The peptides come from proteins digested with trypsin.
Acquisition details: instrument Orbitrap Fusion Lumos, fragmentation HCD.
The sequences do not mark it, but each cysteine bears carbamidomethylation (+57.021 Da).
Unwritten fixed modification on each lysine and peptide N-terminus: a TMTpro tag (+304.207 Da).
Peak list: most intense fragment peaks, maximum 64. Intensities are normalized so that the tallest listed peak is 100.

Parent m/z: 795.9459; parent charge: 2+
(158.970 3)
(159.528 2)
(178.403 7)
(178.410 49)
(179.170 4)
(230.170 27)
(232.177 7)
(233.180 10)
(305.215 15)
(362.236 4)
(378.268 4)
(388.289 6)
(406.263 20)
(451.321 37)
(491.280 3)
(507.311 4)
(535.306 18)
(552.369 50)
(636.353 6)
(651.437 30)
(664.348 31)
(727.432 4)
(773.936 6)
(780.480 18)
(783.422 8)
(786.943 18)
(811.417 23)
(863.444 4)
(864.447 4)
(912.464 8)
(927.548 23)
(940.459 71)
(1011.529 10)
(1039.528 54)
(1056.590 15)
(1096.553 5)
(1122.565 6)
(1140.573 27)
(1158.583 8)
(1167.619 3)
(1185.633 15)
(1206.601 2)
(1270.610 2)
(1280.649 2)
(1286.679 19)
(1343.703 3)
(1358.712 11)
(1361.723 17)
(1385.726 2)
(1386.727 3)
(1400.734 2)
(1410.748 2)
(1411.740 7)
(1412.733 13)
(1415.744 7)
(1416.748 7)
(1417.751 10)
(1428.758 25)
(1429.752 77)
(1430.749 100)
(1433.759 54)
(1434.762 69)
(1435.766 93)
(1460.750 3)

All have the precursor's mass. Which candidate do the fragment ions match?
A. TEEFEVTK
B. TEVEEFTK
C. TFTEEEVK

Choice A, TEEFEVTK. Match counts for b and y ions: 14 for A, 8 for B and 6 for C.

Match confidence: confident
Fragment ions: 305.215 = cleaved tag, 378.268 = a1, 406.263 = b1, 451.321 = y1, 507.311 = a2, 535.306 = b2, 552.369 = y2, 636.353 = a3, 651.437 = y3, 664.348 = b3, 780.480 = y4, 783.422 = a4, 786.943 = precursor-H2O²⁺, 811.417 = b4, 912.464 = a5, 927.548 = y5, 940.459 = b5, 1011.529 = a6, 1039.528 = b6, 1056.590 = y6, 1122.565 = b7-H2O, 1140.573 = b7, 1167.619 = y7-H2O, 1185.633 = y7